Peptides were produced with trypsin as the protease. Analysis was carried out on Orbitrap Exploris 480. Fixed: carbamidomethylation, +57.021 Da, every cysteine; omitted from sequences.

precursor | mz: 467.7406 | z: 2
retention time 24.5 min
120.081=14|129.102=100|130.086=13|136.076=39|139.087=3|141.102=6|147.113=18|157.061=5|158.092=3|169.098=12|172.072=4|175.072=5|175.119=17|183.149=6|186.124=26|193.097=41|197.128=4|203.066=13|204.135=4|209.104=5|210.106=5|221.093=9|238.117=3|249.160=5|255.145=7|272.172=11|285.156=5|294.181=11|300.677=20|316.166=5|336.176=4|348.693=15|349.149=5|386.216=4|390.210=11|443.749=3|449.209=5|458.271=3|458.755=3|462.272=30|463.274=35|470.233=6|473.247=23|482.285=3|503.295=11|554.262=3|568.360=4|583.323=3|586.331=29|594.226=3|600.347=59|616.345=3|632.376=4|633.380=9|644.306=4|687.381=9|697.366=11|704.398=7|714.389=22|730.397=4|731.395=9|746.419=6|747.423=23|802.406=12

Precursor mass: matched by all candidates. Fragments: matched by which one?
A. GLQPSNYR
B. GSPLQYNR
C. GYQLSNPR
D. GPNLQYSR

Answer: C
How many b and y ions match? 1 for A, 1 for B, 8 for C and 1 for D.

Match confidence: secure, 99%
Annotated peaks: 175.12 (y1 +R), 272.17 (y2 +P), 386.22 (y3 +N), 473.25 (y4 +S), 586.33 (y5 +L), 714.39 (y6 +Q), 221.09 (b2 +GY), 349.15 (b3 +Q), 158.09 (y1-NH3), 255.15 (y2-NH3), 285.16 (y5-NH3++), 697.37 (y6-NH3), 348.69 (y6-H2O++), 193.10 (a2), 136.08 (imm Y)